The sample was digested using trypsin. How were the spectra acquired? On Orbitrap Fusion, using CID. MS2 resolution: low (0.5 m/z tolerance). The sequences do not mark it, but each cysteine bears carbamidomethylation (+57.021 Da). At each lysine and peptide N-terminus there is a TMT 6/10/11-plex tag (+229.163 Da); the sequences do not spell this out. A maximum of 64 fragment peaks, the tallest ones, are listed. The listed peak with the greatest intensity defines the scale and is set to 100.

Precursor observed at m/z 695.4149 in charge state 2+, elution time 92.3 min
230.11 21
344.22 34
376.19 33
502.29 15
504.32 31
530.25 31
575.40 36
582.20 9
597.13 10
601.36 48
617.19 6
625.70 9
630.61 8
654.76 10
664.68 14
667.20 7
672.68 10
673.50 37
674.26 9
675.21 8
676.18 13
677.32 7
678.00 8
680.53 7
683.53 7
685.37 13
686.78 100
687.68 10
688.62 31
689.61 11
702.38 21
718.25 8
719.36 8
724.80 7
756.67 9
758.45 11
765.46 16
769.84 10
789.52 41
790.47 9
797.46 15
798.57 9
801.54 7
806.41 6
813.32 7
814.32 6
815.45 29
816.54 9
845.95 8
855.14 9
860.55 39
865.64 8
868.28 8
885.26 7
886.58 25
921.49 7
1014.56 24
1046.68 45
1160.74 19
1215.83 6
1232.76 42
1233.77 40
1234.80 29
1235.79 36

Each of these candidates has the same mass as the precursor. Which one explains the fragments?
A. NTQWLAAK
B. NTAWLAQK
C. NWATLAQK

The answer is C.

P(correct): 0.99
Fragment matches: 344.22 = b1, 376.19 = y1, 502.29 = a2, 504.32 = y2, 530.25 = b2, 575.40 = y3, 601.36 = b3, 685.37 = b4-NH3, 686.78 = parent-H2O++, 688.62 = y4, 689.61 = y4 13C, 702.38 = b4, 789.52 = y5, 790.47 = y5 13C, 797.46 = b5-H2O, 798.57 = b5-H2O 13C, 815.45 = b5, 816.54 = b5 13C, 860.55 = y6, 886.58 = b6, 1014.56 = b7, 1046.68 = y7